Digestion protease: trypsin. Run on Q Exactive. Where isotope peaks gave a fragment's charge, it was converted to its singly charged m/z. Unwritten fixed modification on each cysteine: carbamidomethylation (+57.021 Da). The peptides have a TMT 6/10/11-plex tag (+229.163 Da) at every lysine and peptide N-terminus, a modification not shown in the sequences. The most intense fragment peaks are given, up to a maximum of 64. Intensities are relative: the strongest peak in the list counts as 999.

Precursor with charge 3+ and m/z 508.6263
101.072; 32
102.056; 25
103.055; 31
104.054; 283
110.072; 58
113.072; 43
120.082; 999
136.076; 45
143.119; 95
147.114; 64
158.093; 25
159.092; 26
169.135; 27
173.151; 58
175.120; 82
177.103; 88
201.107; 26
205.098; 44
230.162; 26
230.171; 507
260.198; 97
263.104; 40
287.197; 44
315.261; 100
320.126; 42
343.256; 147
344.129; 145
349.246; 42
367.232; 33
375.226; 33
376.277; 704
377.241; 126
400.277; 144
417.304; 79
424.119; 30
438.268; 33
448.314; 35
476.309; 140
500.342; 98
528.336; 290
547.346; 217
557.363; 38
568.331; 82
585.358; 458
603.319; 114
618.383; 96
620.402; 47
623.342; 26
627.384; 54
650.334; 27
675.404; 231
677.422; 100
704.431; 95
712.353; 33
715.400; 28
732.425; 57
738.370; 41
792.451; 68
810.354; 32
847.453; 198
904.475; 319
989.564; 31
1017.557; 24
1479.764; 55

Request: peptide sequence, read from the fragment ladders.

Precursor m/z 508.6263, charge 3+, neutral mass 1522.857 Da.

Take water plus a proton (19.018) as the start and read the y series from the C-terminus:
y1 376.277: +357.259 = K(+229.16)
y3 620.402: +244.125 = tentatively F + P, or L/I + M, order unknown
y4 677.422: +57.020 = G
y5 792.451: +115.029 = D
Whole peptide (MH+) minus the last y ion: 731.41 = an unresolved gap

b series from the N-terminal end, starting value H+ (1.007):
b1 343.256: +342.249 = L/I with the terminal +229.16
b2 400.277: +57.021 = G
b3 528.336: +128.059 = Q
b4 585.358: +57.022 = G
b5 732.425: +147.067 = F
b6 847.453: +115.028 = D
b7 904.475: +57.022 = G
b8 1017.557: +113.082 = L/I
From the final b ion to the whole peptide (MH+ minus water): 488.30 = tentatively K(+229.16) + M, order unknown

The complement of y 376.277 lies 131.04 from b 1017.557: M

So the match is IGQGFDGLMK, and its mass works out to 1522.858 Da. The ladders do not distinguish L from I.

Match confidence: 99%
Fragment matches: {"y1": 376.277, "y3": 620.402, "y4": 677.422, "y5": 792.451, "b1": 343.256, "b2": 400.277, "b3": 528.336, "b4": 585.358, "b5": 732.425, "b6": 847.453, "b7": 904.475, "b8": 1017.557, "b4-NH3": 568.331, "b5-NH3": 715.400, "a1": 315.261, "a3": 500.342, "a4": 557.363, "a5": 704.431, "a8": 989.564, "int(GF-CO)": 177.103, "int(GF)": 205.098, "int(FD)": 263.104, "int(GFD)": 320.126, "Q immonium": 101.072, "M immonium": 104.054, "F immonium": 120.082, "intact tag": 230.171}